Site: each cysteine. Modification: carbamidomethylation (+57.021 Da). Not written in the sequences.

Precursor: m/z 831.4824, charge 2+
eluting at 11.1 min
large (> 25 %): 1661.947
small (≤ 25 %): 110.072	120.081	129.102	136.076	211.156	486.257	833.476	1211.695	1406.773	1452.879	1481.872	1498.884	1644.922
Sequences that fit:
  RVPNYQALLRGVLY	60%
  something else	40%
Matched peaks: 136.076 -> immonium Y | 1211.695 -> b_10 | 1406.773 -> y_12 | 1661.947 -> precursor

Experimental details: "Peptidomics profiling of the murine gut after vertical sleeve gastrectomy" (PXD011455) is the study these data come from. The sample was sourced from Mus musculus. The peptides were not produced by a protease digestion step. Measurements were performed with Q Exactive as the instrument.